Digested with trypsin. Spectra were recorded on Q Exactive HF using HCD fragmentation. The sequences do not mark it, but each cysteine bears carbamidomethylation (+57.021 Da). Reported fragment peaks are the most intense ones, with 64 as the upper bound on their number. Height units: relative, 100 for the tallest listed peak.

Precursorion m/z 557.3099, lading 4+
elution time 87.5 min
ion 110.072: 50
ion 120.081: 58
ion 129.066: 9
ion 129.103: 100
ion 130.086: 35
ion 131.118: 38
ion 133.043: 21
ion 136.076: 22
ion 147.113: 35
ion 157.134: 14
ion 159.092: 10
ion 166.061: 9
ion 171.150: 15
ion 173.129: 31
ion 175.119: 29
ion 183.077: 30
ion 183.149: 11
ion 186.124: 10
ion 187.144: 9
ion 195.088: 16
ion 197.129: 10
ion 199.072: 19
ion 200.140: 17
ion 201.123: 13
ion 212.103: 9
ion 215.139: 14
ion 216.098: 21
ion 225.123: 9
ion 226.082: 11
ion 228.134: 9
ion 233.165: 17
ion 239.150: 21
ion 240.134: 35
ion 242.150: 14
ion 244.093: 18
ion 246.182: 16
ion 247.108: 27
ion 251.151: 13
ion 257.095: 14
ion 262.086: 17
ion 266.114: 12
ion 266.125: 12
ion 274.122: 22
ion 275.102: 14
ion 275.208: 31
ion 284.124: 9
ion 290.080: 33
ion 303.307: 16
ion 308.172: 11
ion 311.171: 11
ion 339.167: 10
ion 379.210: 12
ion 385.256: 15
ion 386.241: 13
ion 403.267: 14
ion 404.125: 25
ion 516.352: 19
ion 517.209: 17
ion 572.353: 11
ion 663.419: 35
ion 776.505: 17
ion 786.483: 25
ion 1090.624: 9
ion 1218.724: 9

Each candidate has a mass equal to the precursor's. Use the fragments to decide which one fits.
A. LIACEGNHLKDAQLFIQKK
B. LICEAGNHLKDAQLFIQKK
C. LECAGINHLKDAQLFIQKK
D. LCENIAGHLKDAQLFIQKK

Best fit: D
The number of matched b and y ions is 8 for A, 8 for B, 8 for C and 10 for D.

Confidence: 99%
Fragment matches:
110.072 → immonium H
120.081 → immonium F
129.103 → y1-H2O
130.086 → y1-NH3
133.043 → immonium C(cam)
147.113 → y1
242.150 → int. IAG
266.125 → int. AGH
274.122 → b2
275.208 → y2
308.172 → int. GHL
379.210 → int. IAGH
385.256 → y3-H2O
386.241 → y3-NH3
403.267 → y3
404.125 → int. CEN
516.352 → y4
517.209 → b4
663.419 → y5
776.505 → y6
1090.624 → y9
1218.724 → y10